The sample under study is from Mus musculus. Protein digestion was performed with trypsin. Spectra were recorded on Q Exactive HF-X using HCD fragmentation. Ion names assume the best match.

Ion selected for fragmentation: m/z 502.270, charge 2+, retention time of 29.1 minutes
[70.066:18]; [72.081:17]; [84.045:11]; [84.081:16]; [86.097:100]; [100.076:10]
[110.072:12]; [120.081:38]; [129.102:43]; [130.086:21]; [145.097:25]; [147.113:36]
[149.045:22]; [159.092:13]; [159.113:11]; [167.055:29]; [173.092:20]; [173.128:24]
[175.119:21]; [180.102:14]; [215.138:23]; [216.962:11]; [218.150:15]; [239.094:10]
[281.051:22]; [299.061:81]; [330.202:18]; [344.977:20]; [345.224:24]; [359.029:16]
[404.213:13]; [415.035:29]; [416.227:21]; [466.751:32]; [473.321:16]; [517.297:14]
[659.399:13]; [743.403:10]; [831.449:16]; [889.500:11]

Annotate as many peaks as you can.
175.119 y1 +R, 345.224 y3 +GL, 473.321 y4 +K, 659.399 y5 +W, 330.202 y5^2, 831.449 y7 +GD, 416.227 y7^2, 466.751 y8^2 +T, 173.092 b2 +AT, 145.097 a2, 84.081 Imm-K-NH3, 86.097 Imm-L/I, 159.092 Imm-W

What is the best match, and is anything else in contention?
ATGDWKGLR (99%)

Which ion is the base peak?
The peak at m/z 86.097 is assigned to Imm-L/I, which represents the immonium ion of leucine or isoleucine.